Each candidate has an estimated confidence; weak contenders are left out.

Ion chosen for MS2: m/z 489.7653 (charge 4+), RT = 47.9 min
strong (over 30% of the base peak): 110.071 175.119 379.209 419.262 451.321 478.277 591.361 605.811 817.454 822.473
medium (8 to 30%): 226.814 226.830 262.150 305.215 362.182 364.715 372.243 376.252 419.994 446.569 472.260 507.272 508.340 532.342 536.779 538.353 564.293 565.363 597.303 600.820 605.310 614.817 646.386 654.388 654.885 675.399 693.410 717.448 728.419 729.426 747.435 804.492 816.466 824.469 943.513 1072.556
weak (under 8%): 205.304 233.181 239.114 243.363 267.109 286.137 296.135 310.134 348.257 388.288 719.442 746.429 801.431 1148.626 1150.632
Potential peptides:
1) (+304.21)-NINTHEGGTHLVGFR: 99%
PTMs: a TMTpro tag on the N-terminus | Calculated mass: 1955.0298 Da | Share of listed intensity explained: 58% | Protein's organism: Bdellovibrio bacteriovorus | Specificity: one end was not made by the enzyme
Ion assignments: 110.071 immonium H, 175.119 y_1, 239.114 TH internal, 267.109 HE internal, 296.135 GTH internal, 305.215 intact tag, 362.182 y_3-NH3, 364.715 y_6++, 379.209 y_3, 419.262 b_1, 472.260 y_9++, 478.277 y_4, 507.272 b_6++, 532.342 b_2, 536.779 y_10++, 564.293 b_8++, 591.361 y_5, 605.310 y_11++, 605.811 b_9-H2O++, 614.817 b_9++, 646.386 b_3, 719.442 a_4, 728.419 y_6, 729.426 b_4-H2O, 747.435 b_4, 943.513 y_9, 1072.556 y_10

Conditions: Protease for the digest: trypsin. Instrument | Orbitrap Fusion Lumos.